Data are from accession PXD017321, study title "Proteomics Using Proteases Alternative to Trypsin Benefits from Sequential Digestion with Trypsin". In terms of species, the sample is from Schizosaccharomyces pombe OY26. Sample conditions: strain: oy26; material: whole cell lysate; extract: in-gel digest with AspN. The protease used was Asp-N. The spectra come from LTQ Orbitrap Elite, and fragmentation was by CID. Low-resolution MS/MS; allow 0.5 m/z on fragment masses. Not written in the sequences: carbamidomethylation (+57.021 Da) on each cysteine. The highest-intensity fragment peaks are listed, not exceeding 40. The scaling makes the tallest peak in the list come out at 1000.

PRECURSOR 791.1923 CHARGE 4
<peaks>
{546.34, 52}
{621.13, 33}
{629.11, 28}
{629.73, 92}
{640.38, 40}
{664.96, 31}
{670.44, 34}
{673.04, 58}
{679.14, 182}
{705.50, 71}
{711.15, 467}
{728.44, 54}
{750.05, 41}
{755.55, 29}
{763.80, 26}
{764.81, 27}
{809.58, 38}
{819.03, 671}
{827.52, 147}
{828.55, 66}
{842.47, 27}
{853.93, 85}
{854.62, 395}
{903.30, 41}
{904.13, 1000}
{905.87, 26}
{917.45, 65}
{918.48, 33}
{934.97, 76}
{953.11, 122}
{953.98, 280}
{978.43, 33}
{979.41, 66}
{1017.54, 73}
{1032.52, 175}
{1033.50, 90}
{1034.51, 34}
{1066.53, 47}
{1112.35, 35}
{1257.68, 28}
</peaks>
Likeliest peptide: DNMSKLVEDPQVVAPFLPKLLPGLYHIK, 90%
Modified residues: none
Theoretical neutral mass: 3160.7359 Da
Explained intensity: 33%
Bonds covered: 6 of 27
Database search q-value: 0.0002
Organism: Schizosaccharomyces pombe
Precursor neutral mass: 3160.740 Da
Residues the ladder does not order: D1-E8, P10-Q11, A14-L21, P22-K28
Fragment matches: 711.15 y19^3+, 679.14 b12^2+, 1032.52 b9, 827.52 y7, 953.11 y17^2+, 629.73 b11^2+, 1033.50 b9 iso1, 853.93 y15^2+, 828.55 y7 iso1, 917.45 b8, 728.44 b13^2+, 918.48 b8 iso1, 1257.68 b11